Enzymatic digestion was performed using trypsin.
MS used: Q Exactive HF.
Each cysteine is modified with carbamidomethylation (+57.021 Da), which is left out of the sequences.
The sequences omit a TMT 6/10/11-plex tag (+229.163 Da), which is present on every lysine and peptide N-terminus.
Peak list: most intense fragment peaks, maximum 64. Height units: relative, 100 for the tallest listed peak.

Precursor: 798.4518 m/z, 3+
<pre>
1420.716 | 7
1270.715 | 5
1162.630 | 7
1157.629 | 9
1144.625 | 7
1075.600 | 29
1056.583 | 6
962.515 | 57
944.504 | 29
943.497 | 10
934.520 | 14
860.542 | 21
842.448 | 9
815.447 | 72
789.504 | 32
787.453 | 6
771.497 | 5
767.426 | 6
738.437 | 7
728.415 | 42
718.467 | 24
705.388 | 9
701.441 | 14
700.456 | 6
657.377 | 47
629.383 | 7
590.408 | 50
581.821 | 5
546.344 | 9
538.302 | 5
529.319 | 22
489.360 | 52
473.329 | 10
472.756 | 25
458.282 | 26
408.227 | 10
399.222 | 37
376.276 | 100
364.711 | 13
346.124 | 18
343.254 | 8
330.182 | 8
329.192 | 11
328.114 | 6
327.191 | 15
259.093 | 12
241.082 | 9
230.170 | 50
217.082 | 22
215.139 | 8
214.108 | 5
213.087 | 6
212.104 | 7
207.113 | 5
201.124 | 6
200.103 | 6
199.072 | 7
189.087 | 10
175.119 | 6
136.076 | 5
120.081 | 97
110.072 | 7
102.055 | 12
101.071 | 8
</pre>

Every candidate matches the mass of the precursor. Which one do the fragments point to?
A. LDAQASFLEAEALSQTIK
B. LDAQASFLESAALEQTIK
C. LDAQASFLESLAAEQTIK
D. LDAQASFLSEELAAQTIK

The answer is D, LDAQASFLSEELAAQTIK.

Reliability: 99%
Marked peaks: 101.07 Imm-Q | 102.06 Imm-E | 120.08 Imm-F | 189.09 internal SE-28 | 199.07 internal SE-18 | 200.10 internal AQ | 201.12 internal LS | 215.14 internal TI | 217.08 internal SE | 230.17 whole tag | 241.08 internal EE-18 | 259.09 internal EE | 328.11 internal SEE-18 | 343.25 b1 | 346.12 internal SEE | 376.28 y1 | 458.28 b2 | 489.36 y2 | 529.32 b3 | 590.41 y3 | 629.38 a4 | 657.38 b4 | 700.46 y4-18 | 701.44 y4-17 | 718.47 y4 | 728.42 b5 | 771.50 y5-18 | 787.45 a6 | 789.50 y5 | 815.45 b6 | 860.54 y6 | 934.52 a7 | 944.50 b7-18 | 962.52 b7 | 1075.60 b8 | 1144.63 b9-18 | 1162.63 b9 | 1420.72 b11